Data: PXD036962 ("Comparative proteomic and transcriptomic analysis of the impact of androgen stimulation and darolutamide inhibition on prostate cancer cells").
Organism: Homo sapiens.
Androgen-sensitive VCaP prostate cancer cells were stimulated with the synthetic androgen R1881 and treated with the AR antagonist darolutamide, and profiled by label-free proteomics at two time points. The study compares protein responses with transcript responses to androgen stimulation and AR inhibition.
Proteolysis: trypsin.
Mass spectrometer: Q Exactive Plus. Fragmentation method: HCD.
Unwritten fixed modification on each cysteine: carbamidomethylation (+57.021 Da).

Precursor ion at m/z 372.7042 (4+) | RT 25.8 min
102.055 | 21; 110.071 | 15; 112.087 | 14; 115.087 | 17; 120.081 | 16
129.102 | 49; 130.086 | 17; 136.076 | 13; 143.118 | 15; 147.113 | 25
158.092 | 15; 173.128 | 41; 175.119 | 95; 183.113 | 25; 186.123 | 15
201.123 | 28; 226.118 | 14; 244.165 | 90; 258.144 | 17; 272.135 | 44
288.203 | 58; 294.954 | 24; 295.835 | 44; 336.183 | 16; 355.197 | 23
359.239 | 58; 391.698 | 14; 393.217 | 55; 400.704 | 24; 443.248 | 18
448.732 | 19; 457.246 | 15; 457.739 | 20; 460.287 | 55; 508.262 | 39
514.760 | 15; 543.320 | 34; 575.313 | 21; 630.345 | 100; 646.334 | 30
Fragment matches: {"y1": 175.119, "y2": 288.203, "y3": 359.239, "y5": 575.313, "y11^2+": 630.345, "y1-NH3": 158.092, "a2": 201.123, "internal-ELSL": 443.248, "immonium E": 102.055, "immonium R-NH3": 112.087}
Putative peptide: VEELSLELSEALR
Probability correct: 90%
Formula: C64H110N16O24
Error: -0.1 ppm
Cleavages seen: 5 of 12
Organism: Homo sapiens
Residues the ladder does not order: V1-E2, E3-L8, S9-E10